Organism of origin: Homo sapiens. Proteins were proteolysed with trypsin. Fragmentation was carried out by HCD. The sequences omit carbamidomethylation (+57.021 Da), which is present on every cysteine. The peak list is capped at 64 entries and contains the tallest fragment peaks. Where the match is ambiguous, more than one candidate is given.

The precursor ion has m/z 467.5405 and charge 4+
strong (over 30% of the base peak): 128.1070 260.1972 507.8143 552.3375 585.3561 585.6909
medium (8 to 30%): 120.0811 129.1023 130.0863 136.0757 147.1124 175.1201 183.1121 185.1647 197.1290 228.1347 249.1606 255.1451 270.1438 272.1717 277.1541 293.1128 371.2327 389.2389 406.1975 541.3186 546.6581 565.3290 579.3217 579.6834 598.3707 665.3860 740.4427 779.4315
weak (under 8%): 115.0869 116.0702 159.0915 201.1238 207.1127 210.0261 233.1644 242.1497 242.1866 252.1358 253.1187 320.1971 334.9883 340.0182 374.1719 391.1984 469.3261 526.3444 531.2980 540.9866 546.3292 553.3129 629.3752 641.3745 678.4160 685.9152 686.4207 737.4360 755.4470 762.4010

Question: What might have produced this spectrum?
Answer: IVQRIKDFLRNLVPR
Match probability: 99%
Could also be: nothing close

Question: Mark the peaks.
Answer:
120.0811 F immonium
175.1201 y1
185.1647 a2
249.1606 b4²⁺
255.1451 y2-NH3
272.1717 y2
391.1984 KDF internal
507.8143 y8²⁺
526.3444 QRIK internal
552.3375 y13³⁺
565.3290 y9²⁺
585.3561 y14³⁺
585.6909 y14³⁺ M+1
598.3707 y5
629.3752 y10²⁺
685.9152 y11²⁺
686.4207 y11²⁺ M+1
737.4360 y6-NH3
740.4427 b12-NH3²⁺
755.4470 y12-NH3²⁺

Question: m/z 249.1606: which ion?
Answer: m/z 249.1606: b4²⁺, the first 4 residues (IVQR), charge 2+.

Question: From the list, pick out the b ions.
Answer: b4.

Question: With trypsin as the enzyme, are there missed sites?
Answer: 3, C-terminal to R4, K6 and R10.

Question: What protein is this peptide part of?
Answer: Cathelicidin antimicrobial peptide (CAMP, P49913), residues 153 to 167.